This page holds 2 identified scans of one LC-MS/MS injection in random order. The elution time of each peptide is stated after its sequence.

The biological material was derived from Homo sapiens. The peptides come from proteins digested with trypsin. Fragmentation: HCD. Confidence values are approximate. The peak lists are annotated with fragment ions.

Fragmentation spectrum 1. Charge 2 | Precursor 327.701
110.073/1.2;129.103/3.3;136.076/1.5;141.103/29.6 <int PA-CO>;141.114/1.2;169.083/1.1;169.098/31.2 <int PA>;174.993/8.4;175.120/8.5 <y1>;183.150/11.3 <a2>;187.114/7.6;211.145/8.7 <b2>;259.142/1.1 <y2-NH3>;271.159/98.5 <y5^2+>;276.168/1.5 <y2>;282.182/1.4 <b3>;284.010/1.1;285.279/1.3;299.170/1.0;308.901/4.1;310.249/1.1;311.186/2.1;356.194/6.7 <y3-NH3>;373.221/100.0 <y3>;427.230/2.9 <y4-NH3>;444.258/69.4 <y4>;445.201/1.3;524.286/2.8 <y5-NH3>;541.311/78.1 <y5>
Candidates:
  LPAPTR | very strong
Recorded at 16.8 min

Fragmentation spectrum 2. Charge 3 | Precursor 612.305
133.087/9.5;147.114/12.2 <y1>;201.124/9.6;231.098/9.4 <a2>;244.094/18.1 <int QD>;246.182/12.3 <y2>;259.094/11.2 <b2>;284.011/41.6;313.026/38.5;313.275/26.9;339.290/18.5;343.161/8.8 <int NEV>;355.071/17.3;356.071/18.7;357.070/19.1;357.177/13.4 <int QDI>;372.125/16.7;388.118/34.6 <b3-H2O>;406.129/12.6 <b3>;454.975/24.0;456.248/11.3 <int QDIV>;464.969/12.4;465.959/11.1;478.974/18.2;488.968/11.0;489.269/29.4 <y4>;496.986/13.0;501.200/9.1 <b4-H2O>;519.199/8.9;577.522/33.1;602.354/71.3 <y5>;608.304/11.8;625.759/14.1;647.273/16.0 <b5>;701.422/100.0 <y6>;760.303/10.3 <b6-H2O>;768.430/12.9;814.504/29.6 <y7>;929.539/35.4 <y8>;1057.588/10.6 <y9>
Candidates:
  EEM[+15.9949]LQMQDIVLNEVK | very strong
Recorded at 69.1 min